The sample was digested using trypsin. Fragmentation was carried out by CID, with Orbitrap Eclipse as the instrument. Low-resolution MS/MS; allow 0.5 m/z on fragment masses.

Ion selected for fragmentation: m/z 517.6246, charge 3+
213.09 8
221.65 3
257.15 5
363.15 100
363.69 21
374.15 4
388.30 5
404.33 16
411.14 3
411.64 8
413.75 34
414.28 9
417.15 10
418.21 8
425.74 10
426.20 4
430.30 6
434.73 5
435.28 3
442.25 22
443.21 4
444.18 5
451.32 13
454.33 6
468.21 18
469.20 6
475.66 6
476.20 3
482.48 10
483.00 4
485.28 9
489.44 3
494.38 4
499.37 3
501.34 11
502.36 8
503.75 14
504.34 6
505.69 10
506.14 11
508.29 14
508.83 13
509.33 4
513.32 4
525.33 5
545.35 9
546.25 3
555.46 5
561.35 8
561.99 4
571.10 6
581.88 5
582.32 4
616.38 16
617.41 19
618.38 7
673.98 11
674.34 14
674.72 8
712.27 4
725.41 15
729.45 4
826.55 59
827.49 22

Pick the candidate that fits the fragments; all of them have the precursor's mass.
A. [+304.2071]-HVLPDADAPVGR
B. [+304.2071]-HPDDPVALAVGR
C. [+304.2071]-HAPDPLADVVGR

Choice C, [+304.2071]-HAPDPLADVVGR. b and y ions matched: 7 for A, 4 for B and 17 for C.

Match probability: 99%
Ion assignments:
- y(4), 430.30
- y(5), 545.35
- y(6), 616.38
- y(7), 729.45
- y(8), 826.55
- y(8)^2, 413.75
- y(11)^2, 555.46
- b(1), 442.25
- b(2), 513.32
- b(4), 725.41
- b(4)^2, 363.15
- b(6)^2, 468.21
- b(7)^2, 503.75
- b(8)^2, 561.35
- a(2), 485.28
- b(1) 13C, 443.21
- y(5) 13C, 546.25
- y(8) 13C, 827.49